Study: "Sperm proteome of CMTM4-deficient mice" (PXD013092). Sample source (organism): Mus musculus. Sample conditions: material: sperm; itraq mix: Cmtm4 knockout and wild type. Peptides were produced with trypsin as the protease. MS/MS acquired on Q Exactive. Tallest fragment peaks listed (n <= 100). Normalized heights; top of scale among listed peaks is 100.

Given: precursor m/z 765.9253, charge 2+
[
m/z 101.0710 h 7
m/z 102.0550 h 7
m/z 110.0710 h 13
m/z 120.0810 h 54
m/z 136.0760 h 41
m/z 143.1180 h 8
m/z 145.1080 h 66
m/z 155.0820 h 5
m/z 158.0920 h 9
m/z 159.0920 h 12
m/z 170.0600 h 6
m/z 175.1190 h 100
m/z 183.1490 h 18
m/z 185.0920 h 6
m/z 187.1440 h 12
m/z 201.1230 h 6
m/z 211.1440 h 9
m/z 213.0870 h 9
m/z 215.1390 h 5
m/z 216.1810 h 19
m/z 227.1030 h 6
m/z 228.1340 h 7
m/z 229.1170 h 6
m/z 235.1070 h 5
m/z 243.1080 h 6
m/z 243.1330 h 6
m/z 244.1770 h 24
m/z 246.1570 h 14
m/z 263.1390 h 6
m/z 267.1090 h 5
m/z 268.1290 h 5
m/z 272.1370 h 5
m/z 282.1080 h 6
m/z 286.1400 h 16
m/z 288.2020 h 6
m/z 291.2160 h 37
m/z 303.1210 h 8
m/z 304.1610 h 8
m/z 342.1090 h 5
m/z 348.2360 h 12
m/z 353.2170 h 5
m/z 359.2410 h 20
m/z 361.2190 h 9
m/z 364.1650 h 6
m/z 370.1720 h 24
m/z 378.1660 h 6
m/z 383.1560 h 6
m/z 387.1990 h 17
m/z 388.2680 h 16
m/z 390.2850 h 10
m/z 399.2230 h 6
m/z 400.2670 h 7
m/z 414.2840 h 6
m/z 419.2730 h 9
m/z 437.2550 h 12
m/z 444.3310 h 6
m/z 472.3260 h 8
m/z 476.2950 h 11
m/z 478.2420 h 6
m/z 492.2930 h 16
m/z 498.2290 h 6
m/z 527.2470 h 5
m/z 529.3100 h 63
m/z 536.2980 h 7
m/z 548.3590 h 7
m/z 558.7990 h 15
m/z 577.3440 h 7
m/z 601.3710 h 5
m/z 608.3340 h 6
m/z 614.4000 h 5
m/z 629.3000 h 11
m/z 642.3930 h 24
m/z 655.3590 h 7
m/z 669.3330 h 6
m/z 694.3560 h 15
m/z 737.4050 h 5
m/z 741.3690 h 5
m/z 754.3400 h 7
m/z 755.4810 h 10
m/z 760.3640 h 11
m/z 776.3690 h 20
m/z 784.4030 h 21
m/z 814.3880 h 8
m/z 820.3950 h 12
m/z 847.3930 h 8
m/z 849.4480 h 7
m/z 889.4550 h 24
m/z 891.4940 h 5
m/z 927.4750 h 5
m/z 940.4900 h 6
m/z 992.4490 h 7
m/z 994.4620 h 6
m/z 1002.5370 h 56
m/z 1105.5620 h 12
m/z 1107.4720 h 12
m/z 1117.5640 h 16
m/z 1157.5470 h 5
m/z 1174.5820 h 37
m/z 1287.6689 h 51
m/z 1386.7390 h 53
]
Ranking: {"[iTRAQ4plex]-VLGDLIFNQPDR": "99%"}
Theoretical neutral mass: 1529.8324 Da
Mass error: +2.4 ppm
Intensity explained: 50%
Protein match: Dephospho-CoA kinase domain-containing protein (Dcakd, Q8BHC4)
Position in protein: 68-79
Species: Mus musculus
Matched peaks: y1 = 175.1190; cleaved tag = 145.1080; b4 = 529.3100; y8 = 1002.5370; imm. F = 120.0810; y11 = 1287.6689; y10 = 1174.5820; b5 = 642.3930; y7 = 889.4550; b1 = 244.1770; y3-NH3 = 370.1720; y6 = 776.3690; a1 = 216.1810; y3 = 387.1990; y9 = 1117.5640; int(LGD) = 286.1400; y5 = 629.3000; b6 = 755.4810; y1-NH3 = 158.0920; int(PD) = 213.0870; imm. Q = 101.0710; int(LGDL) = 399.2230; int(DL-CO) = 201.1230; int(DL) = 229.1170; y4-NH3 = 498.2290; int(PD-CO) = 185.0920; b3 = 414.2840; int(NQ) = 243.1080; a5 = 614.4000; y2-H2O = 272.1370